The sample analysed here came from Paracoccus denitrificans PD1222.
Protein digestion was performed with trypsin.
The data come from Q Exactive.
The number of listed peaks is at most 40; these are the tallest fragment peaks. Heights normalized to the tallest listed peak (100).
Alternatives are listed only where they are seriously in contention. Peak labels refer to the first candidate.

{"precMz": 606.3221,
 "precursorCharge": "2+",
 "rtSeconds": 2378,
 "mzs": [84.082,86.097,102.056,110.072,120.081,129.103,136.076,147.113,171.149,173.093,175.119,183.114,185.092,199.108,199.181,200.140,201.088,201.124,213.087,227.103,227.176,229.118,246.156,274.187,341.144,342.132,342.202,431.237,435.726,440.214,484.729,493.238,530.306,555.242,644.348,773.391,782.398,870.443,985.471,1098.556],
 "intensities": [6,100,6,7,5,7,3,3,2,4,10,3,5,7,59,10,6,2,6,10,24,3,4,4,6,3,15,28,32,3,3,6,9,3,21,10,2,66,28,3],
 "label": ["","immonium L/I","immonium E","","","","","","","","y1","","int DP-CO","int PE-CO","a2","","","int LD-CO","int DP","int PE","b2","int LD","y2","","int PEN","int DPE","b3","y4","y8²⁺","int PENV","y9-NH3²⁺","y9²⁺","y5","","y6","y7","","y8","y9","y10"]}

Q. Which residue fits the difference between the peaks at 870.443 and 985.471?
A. The match is aspartate (D): gap 115.028, residue mass 115.027.

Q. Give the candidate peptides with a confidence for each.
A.
1. LLDPENVGQAR: 99%

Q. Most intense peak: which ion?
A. m/z: 86.097 | Ion: immonium L/I | Description: the immonium ion of leucine or isoleucine

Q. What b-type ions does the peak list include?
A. b2 and b3.